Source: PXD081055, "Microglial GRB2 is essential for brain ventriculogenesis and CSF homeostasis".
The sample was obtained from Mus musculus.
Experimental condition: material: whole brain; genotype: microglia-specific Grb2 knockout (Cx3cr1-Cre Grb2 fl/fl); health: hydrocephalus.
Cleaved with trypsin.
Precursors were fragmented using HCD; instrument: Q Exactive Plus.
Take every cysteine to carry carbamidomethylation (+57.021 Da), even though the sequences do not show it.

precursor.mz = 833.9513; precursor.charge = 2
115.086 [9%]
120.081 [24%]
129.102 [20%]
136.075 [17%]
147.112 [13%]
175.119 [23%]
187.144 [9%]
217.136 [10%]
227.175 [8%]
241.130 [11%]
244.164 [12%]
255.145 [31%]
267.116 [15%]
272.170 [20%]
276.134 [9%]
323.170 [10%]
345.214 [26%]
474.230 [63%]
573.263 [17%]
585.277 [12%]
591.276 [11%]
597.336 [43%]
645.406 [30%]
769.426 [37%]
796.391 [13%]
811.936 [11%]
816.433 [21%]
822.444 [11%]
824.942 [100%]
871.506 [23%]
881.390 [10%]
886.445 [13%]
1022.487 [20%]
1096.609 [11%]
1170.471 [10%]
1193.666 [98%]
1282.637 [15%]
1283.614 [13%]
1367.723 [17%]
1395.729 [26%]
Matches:
1) ESTRPPQPEFLLPR (very strong, 99%)
Modified residues: none | Molecular formula: C75H119N21O22 | Intensity explained: 70% | Bond coverage: 9 of 13 | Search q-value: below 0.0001 | Precursor neutral mass: 1665.888 Da
Interpreted peaks:
imm F: 120.081
y1: 175.119
internal LL: 227.175
y2-NH3: 255.145
y2: 272.170
internal PPQ: 323.170
b4: 474.230
b10++: 585.277
y10++: 597.336
y5: 645.406
y13++: 769.426
b7: 796.391
precursor-H2O++: 824.942
y7: 871.506
b9: 1022.487
y9: 1096.609
y10: 1193.666
b11: 1282.637
a12: 1367.723
b12: 1395.729